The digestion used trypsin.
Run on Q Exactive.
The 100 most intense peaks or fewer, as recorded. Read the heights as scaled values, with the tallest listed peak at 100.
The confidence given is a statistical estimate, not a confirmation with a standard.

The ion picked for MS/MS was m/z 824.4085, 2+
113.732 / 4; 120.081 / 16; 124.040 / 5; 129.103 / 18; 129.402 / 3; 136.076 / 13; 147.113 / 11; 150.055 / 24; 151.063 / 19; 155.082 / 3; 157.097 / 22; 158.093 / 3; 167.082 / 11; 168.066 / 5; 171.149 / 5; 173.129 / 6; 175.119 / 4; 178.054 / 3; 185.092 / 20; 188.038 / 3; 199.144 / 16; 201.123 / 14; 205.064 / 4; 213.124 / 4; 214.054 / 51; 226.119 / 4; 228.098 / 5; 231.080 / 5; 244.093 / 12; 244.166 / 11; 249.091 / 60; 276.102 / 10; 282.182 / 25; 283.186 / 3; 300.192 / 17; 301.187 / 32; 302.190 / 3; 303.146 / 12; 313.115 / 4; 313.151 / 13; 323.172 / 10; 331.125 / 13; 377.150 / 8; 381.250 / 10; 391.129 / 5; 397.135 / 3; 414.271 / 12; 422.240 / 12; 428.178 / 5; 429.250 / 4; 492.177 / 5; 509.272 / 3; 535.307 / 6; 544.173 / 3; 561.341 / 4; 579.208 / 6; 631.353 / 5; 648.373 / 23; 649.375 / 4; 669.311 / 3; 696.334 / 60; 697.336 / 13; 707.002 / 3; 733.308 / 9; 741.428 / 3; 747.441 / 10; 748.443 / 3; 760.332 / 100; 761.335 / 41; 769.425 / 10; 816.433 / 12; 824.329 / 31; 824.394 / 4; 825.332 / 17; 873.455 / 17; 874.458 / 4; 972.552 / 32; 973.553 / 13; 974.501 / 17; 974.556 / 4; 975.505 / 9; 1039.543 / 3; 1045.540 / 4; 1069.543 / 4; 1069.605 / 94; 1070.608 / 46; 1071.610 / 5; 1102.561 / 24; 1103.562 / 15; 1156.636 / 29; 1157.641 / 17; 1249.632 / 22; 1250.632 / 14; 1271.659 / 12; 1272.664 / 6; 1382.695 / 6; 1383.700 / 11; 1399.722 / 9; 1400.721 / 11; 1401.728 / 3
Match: TM[+15.9949]QDSPPQVSFIGPK (99%)
Modifications: oxidation on M2 | Precursor error: +3.1 ppm | Explained intensity: 44% | Cleavages seen: 12 of 14 | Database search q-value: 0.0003
Peak identities:
147.113: y(1)
244.166: y(2)
301.187: y(3)
414.271: y(4)
561.341: y(5)
648.373: y(6)
747.441: y(7)
972.552: y(9)
1069.605: y(10)
535.307: y(10)++
1156.636: y(11)
1271.659: y(12)
1399.722: y(13)
249.091: b(2)
377.150: b(3)
492.177: b(4)
579.208: b(5)
129.103: y(1)-H2O
429.250: y(8)-H2O++
1382.695: y(13)-NH3
185.092: b(2)-CH4SO
231.080: b(2)-H2O
313.151: b(3)-CH4SO
428.178: b(4)-CH4SO
313.115: int. QDS-H2O
323.172: int. PPQ
331.125: int. QDS
391.129: int. M[+15.9949]QD
422.240: int. PPQV
509.272: int. PPQVS
120.081: Imm-F
302.190: y(3) isotope
649.375: y(6) isotope
748.443: y(7) isotope
973.553: y(9) isotope
974.556: y(9) 2nd isotope
1070.608: y(10) isotope
1071.610: y(10) 2nd isotope
1157.641: y(11) isotope
1272.664: y(12) isotope
1400.721: y(13) isotope
1401.728: y(13) 2nd isotope